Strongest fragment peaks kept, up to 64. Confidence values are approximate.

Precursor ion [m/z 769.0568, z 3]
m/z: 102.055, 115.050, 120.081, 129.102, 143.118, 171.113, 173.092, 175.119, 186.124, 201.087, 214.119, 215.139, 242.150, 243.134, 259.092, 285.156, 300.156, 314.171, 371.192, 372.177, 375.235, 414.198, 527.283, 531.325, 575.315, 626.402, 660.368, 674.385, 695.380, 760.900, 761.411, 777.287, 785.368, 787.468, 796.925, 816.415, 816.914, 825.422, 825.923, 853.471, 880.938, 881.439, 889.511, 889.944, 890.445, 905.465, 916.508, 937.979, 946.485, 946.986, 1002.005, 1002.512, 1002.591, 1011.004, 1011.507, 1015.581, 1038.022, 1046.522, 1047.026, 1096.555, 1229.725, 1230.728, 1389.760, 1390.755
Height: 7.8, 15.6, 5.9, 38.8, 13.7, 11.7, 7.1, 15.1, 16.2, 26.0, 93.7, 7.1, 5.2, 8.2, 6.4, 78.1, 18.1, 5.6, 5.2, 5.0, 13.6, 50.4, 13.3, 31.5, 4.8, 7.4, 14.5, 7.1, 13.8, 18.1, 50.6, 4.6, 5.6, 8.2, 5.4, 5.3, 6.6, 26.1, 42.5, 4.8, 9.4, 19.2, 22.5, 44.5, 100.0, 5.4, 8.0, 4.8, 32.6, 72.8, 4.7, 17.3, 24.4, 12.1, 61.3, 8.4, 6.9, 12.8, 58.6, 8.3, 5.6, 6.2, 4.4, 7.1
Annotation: y1 at 175.119, y3 at 375.235, y5 at 531.325, y6 at 660.368, y7 at 761.411, y8 at 889.511, y9 at 1002.591, y11 at 1229.725, y12 at 1389.760, y12²⁺ at 695.380, y13²⁺ at 760.900, y14²⁺ at 825.422, y15²⁺ at 889.944, y16²⁺ at 946.485, y17²⁺ at 1011.004, y18²⁺ at 1046.522, b1 at 115.050, b2 at 214.119, b3 at 285.156, b4 at 414.198, b5 at 527.283, b7 at 785.368, y14-H2O²⁺ at 816.415, y14-NH3²⁺ at 816.914, y15-H2O²⁺ at 880.938, y16-NH3²⁺ at 937.979, y17-H2O²⁺ at 1002.005, a2 at 186.124, internal VA-CO at 143.118, internal VA at 171.113, internal AE-CO at 173.092, internal AE at 201.087, internal EI-CO at 215.139, internal EI at 243.134, internal EE at 259.092, internal VAE at 300.156, internal AEI at 314.171, internal EIE at 372.177, imm(E) at 102.055, y14²⁺ M+1 at 825.923, y15-H2O²⁺ M+1 at 881.439, y16²⁺ M+1 at 946.986, y11 M+1 at 1230.728, y12 M+1 at 1390.755
Peptide candidates:
* (+43.01)-AVAEIEEMC(+57.02)NILKTEGVTVR - firm
Theoretical neutral mass: 2304.1454 Da
Precursor error: +1.4 ppm
Share of listed intensity explained: 71%
Bond coverage: 16 of 19
Protein match: Glycine amidinotransferase, mitochondrial (GATM, P50440)
Position in protein: 123-142
Measured neutral mass: 2304.149 Da

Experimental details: Source species: Homo sapiens. Sample details: clinical group: histologically normal; time: fetal; material: ovary; extract: basic reversed-phase peptide fractionation; method: basic reversed-phase fractionation, LTQ Orbitrap Velos; fraction: 22. Peptides were produced with trypsin as the protease. Which fragmentation method? HCD.